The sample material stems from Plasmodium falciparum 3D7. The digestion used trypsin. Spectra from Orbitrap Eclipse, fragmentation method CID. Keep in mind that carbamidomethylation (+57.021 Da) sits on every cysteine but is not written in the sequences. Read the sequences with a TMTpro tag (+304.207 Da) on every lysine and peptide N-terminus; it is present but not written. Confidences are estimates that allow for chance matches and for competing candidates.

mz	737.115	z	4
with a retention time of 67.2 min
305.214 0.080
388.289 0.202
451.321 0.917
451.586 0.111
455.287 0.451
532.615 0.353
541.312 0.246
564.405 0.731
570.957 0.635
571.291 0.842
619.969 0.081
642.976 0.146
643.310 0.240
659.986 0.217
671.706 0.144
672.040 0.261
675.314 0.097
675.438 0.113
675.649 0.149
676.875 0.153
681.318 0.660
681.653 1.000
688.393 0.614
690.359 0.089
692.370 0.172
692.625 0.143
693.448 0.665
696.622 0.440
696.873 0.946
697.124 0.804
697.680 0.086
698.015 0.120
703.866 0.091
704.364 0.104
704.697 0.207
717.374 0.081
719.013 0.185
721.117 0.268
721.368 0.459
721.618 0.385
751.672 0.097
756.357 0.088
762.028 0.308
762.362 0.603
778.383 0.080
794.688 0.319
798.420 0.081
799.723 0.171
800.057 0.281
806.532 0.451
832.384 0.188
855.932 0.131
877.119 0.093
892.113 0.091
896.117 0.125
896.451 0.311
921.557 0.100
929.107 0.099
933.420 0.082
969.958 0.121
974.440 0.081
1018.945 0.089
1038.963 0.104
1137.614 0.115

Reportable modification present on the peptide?
Yes, oxidation on M11 and phosphorylation on S12.

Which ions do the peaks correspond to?
451.32 is y1, 571.29 is b10^3+ isotope, 564.41 is y2, 693.45 is y3, 570.96 is b10^3+, 721.37 is p-CH4SO^4+ isotope, 455.29 is b3^2+, 806.53 is y4, 721.62 is p-CH4SO^4+ 2nd isotope, 532.62 is b9^3+, 794.69 is b15^3+, 721.12 is p-CH4SO^4+, 541.31 is b5^2+, 832.38 is b16^3+, 676.88 is b7^2+, 855.93 is b10^2+, 969.96 is y14-H3PO4^2+, 1137.61 is y7-H3PO4, 675.44 is y3-H2O, 451.59 is b7^3+, 921.56 is y5, 751.67 is b14^3+, 1018.95 is y14^2+, 619.97 is b11^3+, 798.42 is b9^2+, 305.21 is cleaved tag

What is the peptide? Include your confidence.
GKDGDRDQDDM(ox)S(ph)DIELK
Estimated probability: 0.99

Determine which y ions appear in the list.
y1, y2, y3, y4, y5 and y14.

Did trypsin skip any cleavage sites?
Cleavage was missed after K2 and R6, for a total of 2.

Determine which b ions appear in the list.
b3, b5, b7, b9, b10, b11, b14, b15 and b16.

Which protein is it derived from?
DNA-directed RNA polymerase subunit (PF3D7_0509400, Q8I410), residues 2373 to 2389.